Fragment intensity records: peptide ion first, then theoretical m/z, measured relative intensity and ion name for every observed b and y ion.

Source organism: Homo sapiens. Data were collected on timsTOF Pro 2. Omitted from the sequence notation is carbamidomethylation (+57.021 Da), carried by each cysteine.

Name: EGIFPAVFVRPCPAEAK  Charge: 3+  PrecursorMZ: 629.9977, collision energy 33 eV
mz[515.2824]=48 [y5+]
mz[587.8055]=81 [y10++]
mz[637.3397]=46 [y11++]
mz[672.8583]=84 [y12++]
mz[721.3846]=100 [y13++]
mz[771.4003]=61 [b14++]
mz[794.9189]=76 [y14++]
mz[928.4669]=33 [y8+]
mz[1273.6721]=19 [y11+]

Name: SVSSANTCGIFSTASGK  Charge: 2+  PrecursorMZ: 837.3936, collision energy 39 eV
mz[274.1397]=74 [b3+]
mz[291.1663]=82 [y3+]
mz[362.2034]=69 [y4+]
mz[432.2089]=67 [b5+]
mz[463.2511]=61 [y5+]
mz[546.2518]=72 [b6+]
mz[550.2831]=64 [y6+]
mz[647.2995]=37 [b7+]
mz[697.3515]=100 [y7+]
mz[807.3301]=79 [b8+]
mz[810.4356]=38 [y8+]
mz[867.4570]=90 [y9+]
mz[977.4357]=78 [b10+]
mz[1027.4877]=50 [y10+]
mz[1124.5040]=38 [b11+]
mz[1128.5354]=100 [y11+]
mz[1242.5784]=29 [y12+]
mz[1313.6155]=27 [y13+]
mz[1400.6475]=19 [y14+]
mz[1487.6794]=48 [y15+]

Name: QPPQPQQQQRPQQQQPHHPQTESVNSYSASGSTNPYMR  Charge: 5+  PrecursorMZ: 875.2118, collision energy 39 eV
mz[226.1186]=61 [b2+]
mz[306.1594]=90 [y2+]
mz[323.1714]=65 [b3+]
mz[506.7295]=90 [y9++]
mz[542.2480]=62 [y10++]
mz[566.2755]=80 [y4+]
mz[585.7640]=30 [y11++]
mz[680.3185]=60 [y5+]
mz[781.3661]=52 [y6+]
mz[868.3982]=50 [y7+]
mz[913.4562]=68 [b15++]
mz[925.4047]=26 [y17++]
mz[925.4196]=38 [y8+]
mz[1012.4517]=47 [y9+]
mz[1060.5171]=43 [b9+]
mz[1083.4888]=60 [y10+]
mz[1147.5679]=37 [b19++]
mz[1170.5208]=100 [y11+]

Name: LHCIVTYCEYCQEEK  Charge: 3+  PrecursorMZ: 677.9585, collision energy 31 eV
mz[411.1809]=53 [b3+]
mz[444.2258]=52 [b7++]
mz[524.2650]=55 [b4+]
mz[533.2566]=33 [y4+]
mz[573.2155]=100 [y8++]
mz[588.7625]=68 [b9++]
mz[623.3334]=71 [b5+]
mz[693.2872]=37 [y5+]
mz[724.3810]=59 [b6+]
mz[856.3505]=71 [y6+]
mz[887.4444]=78 [b7+]
mz[985.3931]=42 [y7+]
mz[1047.4750]=24 [b8+]
mz[1176.5176]=46 [b9+]
mz[1308.4871]=16 [y9+]

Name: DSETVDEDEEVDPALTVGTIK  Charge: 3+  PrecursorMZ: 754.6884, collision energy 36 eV
mz[418.2660]=45 [y4+]
mz[433.1565]=30 [b4+]
mz[450.2816]=75 [y9++]
mz[532.2249]=100 [b5+]
mz[618.3821]=45 [y6+]
mz[647.2519]=34 [b6+]
mz[731.4662]=37 [y7+]
mz[802.5033]=27 [y8+]
mz[899.5560]=46 [y9+]
mz[1014.5830]=34 [y10+]
mz[1020.3640]=56 [b9+]
mz[1149.4066]=33 [b10+]
mz[1242.6940]=7 [y12+]

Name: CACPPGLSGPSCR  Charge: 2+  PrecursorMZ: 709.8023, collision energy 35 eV
mz[232.0750]=20 [b2+]
mz[392.1057]=100 [b3+]
mz[519.2344]=38 [y4+]
mz[576.2559]=71 [y5+]
mz[586.2112]=34 [b5+]
mz[663.2879]=46 [y6+]
mz[756.3168]=20 [b7+]
mz[776.3719]=40 [y7+]
mz[833.3934]=38 [y8+]
mz[843.3488]=46 [b8+]
mz[930.4462]=65 [y9+]
mz[1027.4989]=36 [y10+]
mz[1187.5295]=27 [y11+]
mz[1258.5667]=17 [y12+]

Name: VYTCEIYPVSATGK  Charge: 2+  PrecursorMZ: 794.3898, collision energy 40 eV
mz[263.1390]=100 [b2+]
mz[305.1819]=7 [y3+]
mz[364.1867]=43 [b3+]
mz[376.2191]=34 [y4+]
mz[463.2511]=48 [y5+]
mz[562.3195]=15 [y6+]
mz[653.2599]=28 [b5+]
mz[659.3723]=93 [y7+]
mz[766.3440]=33 [b6+]
mz[822.4356]=98 [y8+]
mz[929.4073]=26 [b7+]
mz[935.5197]=30 [y9+]
mz[1064.5623]=34 [y10+]
mz[1224.5929]=26 [y11+]
mz[1325.6406]=19 [y12+]

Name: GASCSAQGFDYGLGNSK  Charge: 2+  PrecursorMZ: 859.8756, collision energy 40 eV
mz[234.1448]=42 [y2+]
mz[348.1877]=58 [y3+]
mz[376.1285]=26 [b4+]
mz[405.2092]=100 [y4+]
mz[463.1606]=26 [b5+]
mz[518.2933]=25 [y5+]
mz[534.1977]=33 [b6+]
mz[575.3148]=32 [y6+]
mz[662.2562]=60 [b7+]
mz[719.2777]=31 [b8+]
mz[738.3781]=29 [y7+]
mz[853.4050]=42 [y8+]
mz[866.3461]=38 [b9+]
mz[981.3730]=24 [b10+]
mz[1000.4734]=15 [y9+]
mz[1057.4949]=43 [y10+]
mz[1185.5535]=8 [y11+]
mz[1256.5906]=21 [y12+]
mz[1314.5419]=2 [b13+]
mz[1343.6227]=34 [y13+]

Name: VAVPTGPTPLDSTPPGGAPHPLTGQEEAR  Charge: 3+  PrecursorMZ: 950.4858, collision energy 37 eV
mz[525.3031]=86 [b6+]
mz[807.4052]=100 [y16++]
mz[1000.5058]=62 [y9+]
mz[1064.0269]=52 [y21++]
mz[1114.5508]=72 [y22++]
mz[1137.5647]=41 [y10+]
mz[1163.0771]=16 [y23++]
mz[1191.5879]=78 [y24++]
mz[1290.6381]=81 [y26++]

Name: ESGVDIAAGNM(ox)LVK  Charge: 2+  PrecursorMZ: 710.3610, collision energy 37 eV
mz[217.0819]=66 [b2+]
mz[274.1034]=55 [b3+]
mz[373.1718]=54 [b4+]
mz[488.1987]=62 [b5+]
mz[601.2828]=45 [b6+]
mz[677.3651]=44 [y6+]
mz[743.3570]=39 [b8+]
mz[748.4022]=100 [y7+]
mz[819.4393]=100 [y8+]
mz[932.5234]=45 [y9+]
mz[1047.5503]=49 [y10+]

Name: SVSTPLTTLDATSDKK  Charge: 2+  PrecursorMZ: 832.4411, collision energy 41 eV
mz[274.1397]=41 [b3+]
mz[375.1874]=66 [b4+]
mz[472.2402]=45 [b5+]
mz[477.2667]=100 [y4+]
mz[578.3144]=91 [y5+]
mz[649.3515]=38 [y6+]
mz[764.3785]=99 [y7+]
mz[787.4196]=28 [b8+]
mz[877.4625]=69 [y8+]
mz[978.5102]=14 [y9+]
mz[1015.5306]=18 [b10+]
mz[1079.5579]=73 [y10+]
mz[1289.6947]=65 [y12+]
mz[1390.7424]=59 [y13+]
mz[1477.7744]=41 [y14+]